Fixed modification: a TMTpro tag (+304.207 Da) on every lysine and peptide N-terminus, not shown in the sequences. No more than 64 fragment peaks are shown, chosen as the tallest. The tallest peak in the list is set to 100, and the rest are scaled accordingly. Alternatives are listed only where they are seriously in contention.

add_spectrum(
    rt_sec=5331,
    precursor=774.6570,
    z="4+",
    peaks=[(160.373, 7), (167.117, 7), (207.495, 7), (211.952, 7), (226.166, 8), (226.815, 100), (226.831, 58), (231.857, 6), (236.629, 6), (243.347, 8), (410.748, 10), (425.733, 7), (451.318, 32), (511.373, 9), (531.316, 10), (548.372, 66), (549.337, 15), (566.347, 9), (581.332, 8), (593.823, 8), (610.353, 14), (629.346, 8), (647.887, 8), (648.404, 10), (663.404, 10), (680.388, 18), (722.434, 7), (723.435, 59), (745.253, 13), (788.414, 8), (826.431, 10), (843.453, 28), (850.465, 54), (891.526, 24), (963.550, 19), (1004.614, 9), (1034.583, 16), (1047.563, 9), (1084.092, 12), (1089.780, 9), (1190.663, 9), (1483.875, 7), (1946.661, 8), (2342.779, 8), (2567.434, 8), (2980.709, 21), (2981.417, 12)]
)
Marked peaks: 451.32 y1 +K; 226.17 y1²⁺; 566.35 y2 +D; 680.39 y3 +N; 843.45 y4 +Y; 593.82 y7²⁺ +PFV; 549.34 b2 +MI; 648.40 b3 +V; 850.47 b5 +SD; 963.55 b6 +I; 1034.58 b7 +A; 826.43 y4-NH3
Ranked matches: {"MIVSDIAGTTIDSVDSPFVYNDK": "good"}
Mass error: -1.3 ppm | Intensity explained: 28% | Bonds covered: 10 of 22 | Protein's organism: Bdellovibrio bacteriovorus | Precursor neutral mass: 3094.599 Da

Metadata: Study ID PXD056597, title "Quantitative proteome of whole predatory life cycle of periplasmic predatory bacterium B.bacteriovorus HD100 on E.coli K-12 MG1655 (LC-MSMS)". The material is from Bdellovibrio bacteriovorus HD100. The protease here was trypsin. Mass spectrometer: Orbitrap Fusion Lumos.